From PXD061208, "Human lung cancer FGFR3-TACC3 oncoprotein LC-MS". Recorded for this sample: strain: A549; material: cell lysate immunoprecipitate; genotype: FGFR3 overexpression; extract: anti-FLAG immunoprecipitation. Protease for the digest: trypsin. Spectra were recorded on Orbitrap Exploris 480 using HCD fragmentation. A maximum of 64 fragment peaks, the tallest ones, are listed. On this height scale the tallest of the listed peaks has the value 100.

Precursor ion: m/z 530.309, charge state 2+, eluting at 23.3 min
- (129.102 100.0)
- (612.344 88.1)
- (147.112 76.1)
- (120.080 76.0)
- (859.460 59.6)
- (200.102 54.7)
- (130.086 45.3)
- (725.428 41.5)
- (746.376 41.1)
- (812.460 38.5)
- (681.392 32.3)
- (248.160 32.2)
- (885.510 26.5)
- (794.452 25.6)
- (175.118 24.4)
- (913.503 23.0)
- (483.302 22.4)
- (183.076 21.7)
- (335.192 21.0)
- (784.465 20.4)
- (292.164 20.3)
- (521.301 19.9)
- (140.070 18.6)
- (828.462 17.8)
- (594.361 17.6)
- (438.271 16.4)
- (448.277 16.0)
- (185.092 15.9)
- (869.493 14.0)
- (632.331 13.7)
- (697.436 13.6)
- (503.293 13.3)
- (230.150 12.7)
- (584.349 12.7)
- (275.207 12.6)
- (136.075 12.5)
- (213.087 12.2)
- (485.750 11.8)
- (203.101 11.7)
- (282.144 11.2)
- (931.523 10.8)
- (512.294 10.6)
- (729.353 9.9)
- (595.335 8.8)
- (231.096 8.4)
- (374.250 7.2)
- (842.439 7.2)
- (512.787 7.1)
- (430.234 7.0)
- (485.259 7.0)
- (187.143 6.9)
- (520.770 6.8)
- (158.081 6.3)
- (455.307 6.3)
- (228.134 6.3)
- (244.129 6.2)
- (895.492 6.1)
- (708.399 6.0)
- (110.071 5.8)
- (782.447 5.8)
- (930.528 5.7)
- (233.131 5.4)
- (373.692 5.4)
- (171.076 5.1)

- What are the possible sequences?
  RINVELSTK
Certainty: confident, 99%

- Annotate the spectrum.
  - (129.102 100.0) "y1-H2O"
- (612.344 88.1) "b5"
- (147.112 76.1) "y1"
- (120.080 76.0) "?"
- (859.460 59.6) "?"
- (200.102 54.7) "?"
- (130.086 45.3) "y1-NH3"
- (725.428 41.5) "b6"
- (746.376 41.1) "?"
- (812.460 38.5) "b7"
- (681.392 32.3) "?"
- (248.160 32.2) "y2"
- (885.510 26.5) "y8-H2O"
- (794.452 25.6) "b7-H2O"
- (175.118 24.4) "?"
- (913.503 23.0) "b8"
- (483.302 22.4) "b4"
- (183.076 21.7) "?"
- (335.192 21.0) "y3"
- (784.465 20.4) "a7"
- (292.164 20.3) "?"
- (521.301 19.9) "parent-H2O^2+"
- (140.070 18.6) "?"
- (828.462 17.8) "?"
- (594.361 17.6) "?"
- (438.271 16.4) "?"
- (448.277 16.0) "y4"
- (185.092 15.9) "?"
- (869.493 14.0) "?"
- (632.331 13.7) "?"
- (697.436 13.6) "a6"
- (503.293 13.3) "?"
- (230.150 12.7) "y2-H2O"
- (584.349 12.7) "a5"
- (275.207 12.6) "?"
- (136.075 12.5) "?"
- (213.087 12.2) "?"
- (485.750 11.8) "?"
- (203.101 11.7) "?"
- (282.144 11.2) "?"
- (931.523 10.8) "?"
- (512.294 10.6) "?"
- (729.353 9.9) "?"
- (595.335 8.8) "?"
- (231.096 8.4) "?"
- (374.250 7.2) "?"
- (842.439 7.2) "?"
- (512.787 7.1) "?"
- (430.234 7.0) "?"
- (485.259 7.0) "?"
- (187.143 6.9) "?"
- (520.770 6.8) "?"
- (158.081 6.3) "?"
- (455.307 6.3) "a4"
- (228.134 6.3) "?"
- (244.129 6.2) "?"
- (895.492 6.1) "b8-H2O"
- (708.399 6.0) "b6-NH3"
- (110.071 5.8) "?"
- (782.447 5.8) "?"
- (930.528 5.7) "?"
- (233.131 5.4) "?"
- (373.692 5.4) "?"
- (171.076 5.1) "?"

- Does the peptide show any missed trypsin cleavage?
  The missed-cleavage count is 1, with no cut after R1.

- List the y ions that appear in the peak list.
  y1, y2, y3 and y4.

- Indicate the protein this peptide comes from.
  RNA-binding protein 14 (RBM14, Q96PK6), residues 141 to 149.